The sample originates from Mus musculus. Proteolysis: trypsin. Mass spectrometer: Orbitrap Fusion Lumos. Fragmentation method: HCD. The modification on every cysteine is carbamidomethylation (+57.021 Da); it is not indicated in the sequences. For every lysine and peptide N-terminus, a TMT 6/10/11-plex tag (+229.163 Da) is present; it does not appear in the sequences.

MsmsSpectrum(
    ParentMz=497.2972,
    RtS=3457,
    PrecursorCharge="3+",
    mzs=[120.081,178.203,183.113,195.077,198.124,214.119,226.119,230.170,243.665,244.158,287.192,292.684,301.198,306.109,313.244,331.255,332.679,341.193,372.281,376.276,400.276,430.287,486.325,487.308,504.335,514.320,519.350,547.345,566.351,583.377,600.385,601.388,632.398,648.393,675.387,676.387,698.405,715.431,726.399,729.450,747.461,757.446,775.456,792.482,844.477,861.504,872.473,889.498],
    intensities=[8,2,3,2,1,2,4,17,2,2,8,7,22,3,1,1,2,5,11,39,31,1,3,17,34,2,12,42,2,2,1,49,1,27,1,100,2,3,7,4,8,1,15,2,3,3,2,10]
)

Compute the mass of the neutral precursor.
1488.870 Da [(m/z − 1.00728) × 3].

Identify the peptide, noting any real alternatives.
#1 GLFEVNPQK, probability 0.99

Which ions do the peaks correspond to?
y1 +K (376.28); y2 +Q (504.34); y3 +P (601.39); y3 2+ (301.20); y4 +N (715.43); b1 +G (287.19); b2 +L (400.28); b3 +F (547.35); b4 +E (676.39); b5 +V (775.46); b6 +N (889.50); y2-H2O (486.33); y2-NH3 (487.31); y2-NH3 2+ (244.16); y3-H2O (583.38); y3-NH3 2+ (292.68); y4-NH3 (698.41); b5-H2O (757.45); b6-NH3 (872.47); a2 (372.28); a3 (519.35); a4 (648.39); a5 (747.46); a6 (861.50); int. PQ-CO (198.12); int. VN (214.12); int. PQ (226.12); F immonium (120.08); cleaved tag (230.17)

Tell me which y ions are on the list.
y1, y2, y3 and y4.

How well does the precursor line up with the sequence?
Calc. m/z 497.2975, error -0.6 ppm.

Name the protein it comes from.
Adipocyte plasma membrane-associated protein (Apmap, Q9D7N9), residues 170 to 178.